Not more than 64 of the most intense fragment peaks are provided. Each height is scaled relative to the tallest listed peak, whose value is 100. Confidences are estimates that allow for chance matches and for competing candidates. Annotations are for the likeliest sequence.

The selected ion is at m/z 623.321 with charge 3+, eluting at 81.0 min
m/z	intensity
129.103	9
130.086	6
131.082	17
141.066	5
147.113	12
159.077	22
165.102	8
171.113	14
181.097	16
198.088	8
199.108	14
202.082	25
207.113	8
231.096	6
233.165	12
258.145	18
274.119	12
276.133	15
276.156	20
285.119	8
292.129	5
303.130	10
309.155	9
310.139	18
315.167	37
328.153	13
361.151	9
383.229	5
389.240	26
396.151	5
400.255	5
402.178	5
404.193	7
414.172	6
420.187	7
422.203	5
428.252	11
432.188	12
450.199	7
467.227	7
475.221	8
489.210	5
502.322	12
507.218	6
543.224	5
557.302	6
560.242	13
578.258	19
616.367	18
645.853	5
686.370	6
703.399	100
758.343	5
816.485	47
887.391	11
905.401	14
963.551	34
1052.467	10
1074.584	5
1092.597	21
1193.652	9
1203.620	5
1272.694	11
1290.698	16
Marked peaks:
147.113	y1
276.156	y2
389.240	y3
502.322	y4
616.367	y5
703.399	y6
816.485	y7
963.551	y8
1092.597	y9
1193.652	y10
1290.698	y11
645.853	y11++
159.077	b2
303.130	b4
450.199	b5
578.258	b6
905.401	b9
1052.467	b10
129.103	y1-H2O
130.086	y1-NH3
258.145	y2-H2O
686.370	y6-NH3
1074.584	y9-H2O
1272.694	y11-H2O
141.066	b2-H2O
198.088	b3-H2O
285.119	b4-H2O
432.188	b5-H2O
560.242	b6-H2O
758.343	b8-H2O
887.391	b9-H2O
131.082	a2
422.203	a5
171.113	internal-PT-CO
181.097	internal-PT-H2O
199.108	internal-PT
202.082	internal-SN
231.096	internal-TE
274.119	internal-GSF-H2O
276.133	internal-FQ
292.129	internal-GSF
310.139	internal-PTE-H2O
315.167	internal-LSN
328.153	internal-PTE
420.187	internal-GSFQ
428.252	internal-LSNL
475.221	internal-PTEF
Suggested sequence: ASGSFQPTEFLSNLLEK
Conf.: almost certain
Other possibilities: n/a
Modifications: none | Formula: C84H130N20O28 | Cleavages seen: 14 of 16 | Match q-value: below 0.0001 | Neutral mass: 1866.941 Da

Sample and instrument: Proteins were subjected to digestion with trypsin. Fragmented using HCD.